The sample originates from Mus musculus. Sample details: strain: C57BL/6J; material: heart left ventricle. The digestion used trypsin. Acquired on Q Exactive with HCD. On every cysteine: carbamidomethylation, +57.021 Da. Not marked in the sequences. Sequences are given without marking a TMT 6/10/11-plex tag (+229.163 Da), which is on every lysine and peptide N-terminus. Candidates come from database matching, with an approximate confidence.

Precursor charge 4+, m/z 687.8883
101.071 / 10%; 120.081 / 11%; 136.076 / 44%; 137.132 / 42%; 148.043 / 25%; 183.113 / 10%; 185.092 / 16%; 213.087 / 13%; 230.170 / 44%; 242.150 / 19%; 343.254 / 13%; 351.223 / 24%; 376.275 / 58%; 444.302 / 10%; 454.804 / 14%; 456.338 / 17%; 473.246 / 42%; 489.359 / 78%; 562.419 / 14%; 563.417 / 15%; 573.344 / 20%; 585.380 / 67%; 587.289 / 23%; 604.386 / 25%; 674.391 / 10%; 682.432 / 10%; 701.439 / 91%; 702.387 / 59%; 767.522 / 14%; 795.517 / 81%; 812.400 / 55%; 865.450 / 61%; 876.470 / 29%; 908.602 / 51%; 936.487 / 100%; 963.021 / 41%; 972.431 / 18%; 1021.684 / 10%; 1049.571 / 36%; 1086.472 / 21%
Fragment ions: 795.517 -> b(5), 585.380 -> b(3), 812.400 -> y(7), 908.602 -> b(6), 230.170 -> intact tag, 473.246 -> y(4), 587.289 -> y(5), 1086.472 -> y(9), 972.431 -> y(8), 456.338 -> b(2), 767.522 -> a(5), 343.254 -> b(1), 101.071 -> immonium Q, 1021.684 -> b(7), 682.432 -> b(4)
Candidate: LLEPLIIQVTTLVNCPQNPSNR [99%]
Elemental formula: C118[13C]4H207N32[15N]O36S; Error: +1.2 ppm; Explained intensity: 36%; From protein: Catenin alpha-3 (Ctnna3, Q65CL1); Precursor neutral mass: 2747.524 Da; Residues the ladder does not order: Q8-V13, P16-Q17, P19-R22